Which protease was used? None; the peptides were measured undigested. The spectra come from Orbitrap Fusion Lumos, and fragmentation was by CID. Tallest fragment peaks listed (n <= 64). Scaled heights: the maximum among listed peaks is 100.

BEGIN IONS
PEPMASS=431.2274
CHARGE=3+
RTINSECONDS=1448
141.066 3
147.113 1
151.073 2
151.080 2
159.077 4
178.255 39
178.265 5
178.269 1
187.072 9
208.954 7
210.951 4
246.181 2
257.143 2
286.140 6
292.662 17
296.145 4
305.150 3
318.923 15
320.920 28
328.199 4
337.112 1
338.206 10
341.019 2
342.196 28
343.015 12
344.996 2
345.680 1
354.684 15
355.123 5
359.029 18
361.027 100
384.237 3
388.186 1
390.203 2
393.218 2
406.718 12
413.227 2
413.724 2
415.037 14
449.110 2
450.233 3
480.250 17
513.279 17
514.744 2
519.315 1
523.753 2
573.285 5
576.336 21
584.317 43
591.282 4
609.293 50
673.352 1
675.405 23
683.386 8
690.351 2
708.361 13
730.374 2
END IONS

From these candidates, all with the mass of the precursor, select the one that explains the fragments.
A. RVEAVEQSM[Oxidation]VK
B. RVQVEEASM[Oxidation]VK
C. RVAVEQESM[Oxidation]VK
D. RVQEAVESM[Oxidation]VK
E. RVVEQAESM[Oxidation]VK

D fits best. In terms of matched b and y ions, the counts are 8 for A, 9 for B, 12 for C, 20 for D and 12 for E.

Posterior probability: 0.99
Peaks accounted for:
y(1)	147.11
y(2)	246.18
b(4)^2	257.14
b(5)^2	292.66
y(5)-H2O^2	296.15
y(5)^2	305.15
b(6)^2	342.20
y(6)-H2O^2	345.68
y(6)^2	354.68
b(3)	384.24
y(7)^2	390.20
y(3)	393.22
b(7)^2	406.72
b(8)^2	450.23
y(4)	480.25
b(4)	513.28
b(9)-H2O^2	514.74
b(9)^2	523.75
b(10)^2	573.29
b(5)	584.32
y(5)-H2O	591.28
y(5)	609.29
b(6)	683.39
y(6)-H2O	690.35
y(6)	708.36
Probably mixed in: GEVGKTTGI (2+), giving b(2) 187.07, b(3) 286.14, y(5) 519.32, y(6) 576.34, b(7) 673.35, y(7) 675.41, b(8) 730.37